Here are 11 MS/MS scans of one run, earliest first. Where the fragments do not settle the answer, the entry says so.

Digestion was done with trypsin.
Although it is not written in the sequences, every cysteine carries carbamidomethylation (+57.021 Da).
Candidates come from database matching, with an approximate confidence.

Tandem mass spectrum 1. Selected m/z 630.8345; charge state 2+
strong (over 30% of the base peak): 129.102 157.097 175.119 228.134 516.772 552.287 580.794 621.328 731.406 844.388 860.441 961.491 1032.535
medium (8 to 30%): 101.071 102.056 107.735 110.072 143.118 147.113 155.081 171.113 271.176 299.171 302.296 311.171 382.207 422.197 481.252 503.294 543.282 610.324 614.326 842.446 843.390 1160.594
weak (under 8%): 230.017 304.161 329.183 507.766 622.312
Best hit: VGAATEVEAKER with an M+1 precursor [99%]
Elemental formula: C52H90N16O20
Residues the ladder does not order: V7-E8, A9-K10
Fragment matches: y1 at 175.12, y2 at 304.16, y4 at 503.29, y6 at 731.41, y7 at 860.44, y8 at 961.49, y8(2+) at 481.25, y9 at 1032.54, y9(2+) at 516.77, y10(2+) at 552.29, y11 at 1160.59, y11(2+) at 580.79, b2 at 157.10, b3 at 228.13, b4 at 299.17, b11(2+) at 543.28, y5-H2O at 614.33, y7-H2O at 842.45, y9-H2O(2+) at 507.77, b5-H2O at 382.21, b7-H2O at 610.32, a2 at 129.10, a4 at 271.18, p-H2O(2+) at 621.33, internal EAK-H2O at 311.17, internal EAK at 329.18, E immonium at 102.06

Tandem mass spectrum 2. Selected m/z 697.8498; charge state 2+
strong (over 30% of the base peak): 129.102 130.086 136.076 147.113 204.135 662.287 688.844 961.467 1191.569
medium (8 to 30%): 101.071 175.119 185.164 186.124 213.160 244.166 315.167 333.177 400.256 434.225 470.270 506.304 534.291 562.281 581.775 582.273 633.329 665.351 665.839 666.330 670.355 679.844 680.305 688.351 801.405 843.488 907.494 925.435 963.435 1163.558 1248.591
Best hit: no peptide assigned

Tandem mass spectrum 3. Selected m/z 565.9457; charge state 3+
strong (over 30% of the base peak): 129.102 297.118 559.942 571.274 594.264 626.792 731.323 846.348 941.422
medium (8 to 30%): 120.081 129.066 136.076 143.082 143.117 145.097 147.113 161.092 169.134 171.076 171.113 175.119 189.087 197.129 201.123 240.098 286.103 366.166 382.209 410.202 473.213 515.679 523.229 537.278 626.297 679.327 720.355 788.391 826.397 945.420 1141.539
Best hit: QQGLQPVVDHATCSR [99%]
Elemental formula: C69H114N24O24S
Precursor mass error: -0.3 ppm
Peptide ends: one end was not made by the enzyme
Residues the ladder does not order: G3-Q5, P6-V7, T12-S14
Fragment matches: y1 at 175.12, y4 at 523.23, y5 at 594.26, y6 at 731.32, y6(2+) at 366.17, y7 at 846.35, y8 at 945.42, y8(2+) at 473.21, y10 at 1141.54, y10(2+) at 571.27, y13(2+) at 720.36, y11-H2O(2+) at 626.30, y11-NH3(2+) at 626.79, b2-NH3 at 240.10, b3-NH3 at 297.12, b4-NH3 at 410.20, b5-H2O at 537.28, p-H2O(3+) at 559.94, internal GL-CO at 143.12, internal PV-CO at 169.13, internal GL at 171.11, internal PV at 197.13

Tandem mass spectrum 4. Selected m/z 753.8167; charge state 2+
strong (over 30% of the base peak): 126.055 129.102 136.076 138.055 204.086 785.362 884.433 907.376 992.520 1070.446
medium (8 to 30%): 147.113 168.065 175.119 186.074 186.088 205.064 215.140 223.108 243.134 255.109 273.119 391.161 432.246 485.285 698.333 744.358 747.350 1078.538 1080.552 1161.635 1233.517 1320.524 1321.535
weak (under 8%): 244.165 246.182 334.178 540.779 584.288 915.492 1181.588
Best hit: ANSYYCGEEGEVK with an M+1 precursor [99%]
Elemental formula: C63H92N16O25S
Residues the ladder does not order: A1-N2, G7-E9, G10-E11
Fragment matches: y1 at 147.11, y2 at 246.18, y4 at 432.25, y7 at 747.35, y8 at 907.38, y9 at 1070.45, y10 at 1233.52, y11 at 1320.52, b2 at 186.09, b3 at 273.12, y1-H2O at 129.10, b3-H2O at 255.11, Y immonium at 136.08, y11 iso1 at 1321.54

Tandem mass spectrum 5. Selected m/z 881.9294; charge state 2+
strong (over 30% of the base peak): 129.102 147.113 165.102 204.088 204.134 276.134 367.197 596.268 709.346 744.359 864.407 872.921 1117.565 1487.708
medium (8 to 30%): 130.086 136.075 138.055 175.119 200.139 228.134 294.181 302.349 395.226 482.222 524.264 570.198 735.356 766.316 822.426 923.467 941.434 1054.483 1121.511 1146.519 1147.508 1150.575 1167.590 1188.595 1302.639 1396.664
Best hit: no peptide assigned

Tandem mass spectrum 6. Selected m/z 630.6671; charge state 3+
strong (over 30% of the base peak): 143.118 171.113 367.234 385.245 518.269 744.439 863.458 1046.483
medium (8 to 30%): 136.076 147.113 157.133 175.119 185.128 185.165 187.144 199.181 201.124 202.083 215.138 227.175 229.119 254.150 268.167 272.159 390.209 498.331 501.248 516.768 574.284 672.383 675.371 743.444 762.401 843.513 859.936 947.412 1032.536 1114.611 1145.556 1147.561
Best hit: AVSEMKEGDVVLLQNTR with an M+1 precursor [99%]
Elemental formula: C79H137N23O28S
Residues the ladder does not order: A1-V2, S3-E7, G8-D9, N15-T16
Fragment matches: y1 at 175.12, y3 at 390.21, y4 at 518.27, y6 at 744.44, y7 at 843.51, y10 at 1114.61, y15(2+) at 859.94, b2 at 171.11, b9 at 947.41, b10 at 1046.48, b11 at 1145.56, y4-NH3 at 501.25, a2 at 143.12, internal LL-CO at 199.18, internal LL at 227.18

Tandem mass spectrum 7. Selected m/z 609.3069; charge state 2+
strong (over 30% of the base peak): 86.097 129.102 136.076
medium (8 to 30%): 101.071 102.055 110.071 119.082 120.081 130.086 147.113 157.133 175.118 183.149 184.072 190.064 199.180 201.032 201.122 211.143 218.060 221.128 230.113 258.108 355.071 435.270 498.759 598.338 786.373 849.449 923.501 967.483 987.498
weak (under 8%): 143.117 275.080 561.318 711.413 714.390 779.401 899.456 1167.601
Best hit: TQEM[Oxidation]LYFIR with an M+1 precursor [80%]
Fragment matches: y1 at 175.12, y3 at 435.27, y4 at 598.34, y5 at 711.41, y7 at 987.50, b2 at 230.11, y7-CH4SO at 923.50, L/I immonium at 86.10, Q immonium at 101.07, E immonium at 102.06, F immonium at 120.08, Y immonium at 136.08

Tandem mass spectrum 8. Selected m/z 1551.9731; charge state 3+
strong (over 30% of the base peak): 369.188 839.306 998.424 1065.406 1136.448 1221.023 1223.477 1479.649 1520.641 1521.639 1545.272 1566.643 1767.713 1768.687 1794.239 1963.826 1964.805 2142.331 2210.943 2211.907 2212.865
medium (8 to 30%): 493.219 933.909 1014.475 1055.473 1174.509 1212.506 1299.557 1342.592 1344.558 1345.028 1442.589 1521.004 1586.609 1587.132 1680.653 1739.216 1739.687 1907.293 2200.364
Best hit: RPDFCPLQCPAHSHYELCGDSCPVSCPSLSAPEGCESACR with an M+3 precursor [90%]
Elemental formula: C189H288N58O66S7
Residues the ladder does not order: R1-D3, F4-Q8, P10-A11, S13-Y15, L17-D20, S21-C22, P23-V24, P27-L29, P32-E33, G34-E36, S37-R40
Fragment matches: y4 at 493.22, y7 at 839.31, y9 at 1065.41, y10 at 1136.45, y11 at 1223.48, y14 at 1520.64, y15 at 1680.65, y16 at 1767.71, y18 at 1963.83, y28(2+) at 1586.61, y31(2+) at 1739.22, b3 at 369.19, b8 at 1014.48, b9 at 1174.51, b11 at 1342.59, b12 at 1479.65, b15(2+) at 933.91, b16(2+) at 998.42, b20(2+) at 1221.02, b22(2+) at 1344.56, b24(2+) at 1442.59, b20-NH3(2+) at 1212.51, p-NH3(3+) at 1545.27, y14 iso1 at 1521.64

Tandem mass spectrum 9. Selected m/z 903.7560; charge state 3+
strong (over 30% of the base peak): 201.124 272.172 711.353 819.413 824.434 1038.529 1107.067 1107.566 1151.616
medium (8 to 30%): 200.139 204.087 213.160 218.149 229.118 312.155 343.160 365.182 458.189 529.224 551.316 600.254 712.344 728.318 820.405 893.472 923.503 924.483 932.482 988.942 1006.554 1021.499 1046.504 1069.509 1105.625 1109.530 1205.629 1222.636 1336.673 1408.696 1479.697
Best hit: DLNDAAQSGNEDAANAIDVLCYGIAK with an M+1 precursor [95%]
Elemental formula: C112H178N32O44S
Residues the ladder does not order: D1-L2, S8-A14, Y22-I24, A25-K26
Fragment matches: y2 at 218.15, y5 at 551.32, y6 at 711.35, y7 at 824.43, y8 at 923.50, y9 at 1038.53, y10 at 1151.62, y11 at 1222.64, y12 at 1336.67, b2 at 229.12, b3 at 343.16, b4 at 458.19, b5 at 529.22, b6 at 600.25, b7 at 728.32, y2-H2O at 200.14, y9-NH3 at 1021.50, y11-NH3 at 1205.63, a2 at 201.12, internal VL at 213.16

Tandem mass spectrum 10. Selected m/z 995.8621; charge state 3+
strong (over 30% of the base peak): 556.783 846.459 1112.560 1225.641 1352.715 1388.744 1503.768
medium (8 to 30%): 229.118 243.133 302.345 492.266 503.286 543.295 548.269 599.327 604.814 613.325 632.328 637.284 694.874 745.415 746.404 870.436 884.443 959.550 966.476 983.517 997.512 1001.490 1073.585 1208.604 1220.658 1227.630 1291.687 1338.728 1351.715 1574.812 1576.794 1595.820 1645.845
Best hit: VEGKDNNLLELIAADPAFNLTLEDLQK with an M+2 precursor [99%]
Elemental formula: C132H215N33O45
Residues the ladder does not order: V1-E2, G3-L8, D24-K27
Fragment matches: y4 at 503.29, y5 at 632.33, y6 at 745.42, y7 at 846.46, y8 at 959.55, y9 at 1073.59, y10 at 1220.66, y11 at 1291.69, y12 at 1388.74, y12(2+) at 694.87, y13 at 1503.77, y14 at 1574.81, y15 at 1645.85, b2 at 229.12, b8 at 870.44, b9 at 983.52, b9(2+) at 492.27, b10 at 1112.56, b10(2+) at 556.78, b11 at 1225.64, b11(2+) at 613.33, b12 at 1338.73, b15 at 1595.82, b9-NH3 at 966.48, b10-NH3(2+) at 548.27, b11-NH3 at 1208.60, b11-NH3(2+) at 604.81, internal LE at 243.13, internal PAFNL at 543.30

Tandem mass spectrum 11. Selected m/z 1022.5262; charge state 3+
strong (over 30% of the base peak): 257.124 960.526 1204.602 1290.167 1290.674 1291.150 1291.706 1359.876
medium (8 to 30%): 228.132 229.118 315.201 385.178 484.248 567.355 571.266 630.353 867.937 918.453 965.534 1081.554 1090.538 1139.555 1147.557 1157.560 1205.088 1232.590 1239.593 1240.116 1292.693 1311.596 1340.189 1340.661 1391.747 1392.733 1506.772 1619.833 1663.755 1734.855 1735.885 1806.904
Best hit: NAAQVTALDEMLADLDTPLDHVVALEAAR with an M+3 precursor [90%]
Elemental formula: C131H216N36O46S
Residues the ladder does not order: N1-A3, T6-L8, D9-A13, T17-D20, H21-V23, A24-R29
Fragment matches: y6 at 630.35, y9 at 965.53, y13 at 1391.75, y14 at 1506.77, y15 at 1619.83, y16 at 1734.86, y16(2+) at 867.94, y21(2+) at 1147.56, y24(2+) at 1290.17, b3 at 257.12, b4 at 385.18, b5 at 484.25, y20-NH3(2+) at 1081.55, b12-H2O at 1239.59, b13-NH3 at 1311.60, y24(2+) iso1 at 1290.67